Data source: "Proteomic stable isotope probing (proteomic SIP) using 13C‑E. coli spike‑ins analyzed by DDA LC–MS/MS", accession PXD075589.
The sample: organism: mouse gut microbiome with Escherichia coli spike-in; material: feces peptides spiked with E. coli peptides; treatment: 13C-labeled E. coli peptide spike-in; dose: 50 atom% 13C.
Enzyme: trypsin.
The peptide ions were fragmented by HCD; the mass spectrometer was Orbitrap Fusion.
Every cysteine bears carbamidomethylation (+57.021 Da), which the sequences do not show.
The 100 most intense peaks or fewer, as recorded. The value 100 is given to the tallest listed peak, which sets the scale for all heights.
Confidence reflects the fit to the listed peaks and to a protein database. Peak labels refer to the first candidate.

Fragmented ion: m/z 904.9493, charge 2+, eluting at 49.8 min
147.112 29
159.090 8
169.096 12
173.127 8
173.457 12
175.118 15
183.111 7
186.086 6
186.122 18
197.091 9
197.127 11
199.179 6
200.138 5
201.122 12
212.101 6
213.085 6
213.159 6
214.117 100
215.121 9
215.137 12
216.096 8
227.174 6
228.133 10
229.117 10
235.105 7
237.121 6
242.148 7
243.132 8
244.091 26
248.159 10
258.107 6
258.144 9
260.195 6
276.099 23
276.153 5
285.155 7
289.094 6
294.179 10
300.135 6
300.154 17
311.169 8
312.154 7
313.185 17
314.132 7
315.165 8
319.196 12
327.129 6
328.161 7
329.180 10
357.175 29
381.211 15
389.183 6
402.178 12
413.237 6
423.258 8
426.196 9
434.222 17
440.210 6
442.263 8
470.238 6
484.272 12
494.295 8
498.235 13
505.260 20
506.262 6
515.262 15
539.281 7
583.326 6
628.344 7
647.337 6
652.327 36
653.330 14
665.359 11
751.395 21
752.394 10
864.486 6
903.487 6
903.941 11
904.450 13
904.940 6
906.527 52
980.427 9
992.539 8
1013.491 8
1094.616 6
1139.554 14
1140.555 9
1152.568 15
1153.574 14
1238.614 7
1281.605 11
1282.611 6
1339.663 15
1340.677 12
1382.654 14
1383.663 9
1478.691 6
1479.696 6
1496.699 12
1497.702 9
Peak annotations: y1 147.112, y2 248.159, y3 319.196, y4 434.222, y5 505.260, y6 652.327, y7 751.395, y8 864.486, y9 992.539, y10 1152.568, y11 1281.605, y12 1382.654, y13 1496.699, b2 214.117, b3 313.185, y13-H2O 1478.691, b2-NH3 197.091, b10-H2O 1139.554, a2 186.122, precursor^2+ 904.940, internal ADA 258.107, internal VNT 315.165, internal NVN 328.161, internal CQI 402.178, b2 iso1 215.121, y5 iso1 506.262, y6 iso1 653.330, y7 iso1 752.394, b10-H2O iso1 1140.555, y10 iso1 1153.574, y11 iso1 1282.611, y12 iso1 1383.663, y13-H2O iso1 1479.696, y13 iso1 1497.702
Shortlist:
- VNVNTECQIVFADATK: 99%
Formula: C77H125N21O27S
Precursor error: +3.6 ppm
Bonds covered: 14 of 15
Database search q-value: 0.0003
Observed mass: 1807.884 Da
Stretches of unproven order: V1-N2